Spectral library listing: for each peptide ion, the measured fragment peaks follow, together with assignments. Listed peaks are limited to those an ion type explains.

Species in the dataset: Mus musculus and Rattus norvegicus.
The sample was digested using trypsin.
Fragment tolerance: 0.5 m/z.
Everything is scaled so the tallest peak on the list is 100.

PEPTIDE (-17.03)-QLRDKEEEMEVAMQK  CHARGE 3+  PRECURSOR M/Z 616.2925
258.10 | 15% y2-17
377.32 | 28% b6^2+
406.20 | 27% y3
441.93 | 31% b7^2+
477.26 | 60% y4
496.27 | 47% b4
506.36 | 39% b8^2+
547.83 | 21% y9^2+
571.85 | 35% b9^2+
576.37 | 89% y5
577.40 | 13% y5 isotope
624.39 | 32% b5
636.44 | 34% b10^2+
676.59 | 26% y11^2+
685.98 | 58% b11^2+
705.35 | 100% y6
706.43 | 27% y6 isotope
712.43 | 23% b12-18^2+
721.52 | 54% b12^2+
753.47 | 33% b6
754.50 | 13% b6 isotope
819.39 | 16% y7-17
836.38 | 72% y7
837.46 | 21% y7 isotope
851.23 | 21% b14^2+
864.46 | 23% b7-18
865.53 | 13% b7-18 isotope
882.51 | 15% b7
965.47 | 24% y8
966.48 | 18% y8 isotope
1011.57 | 17% b8
Certainty: 0.99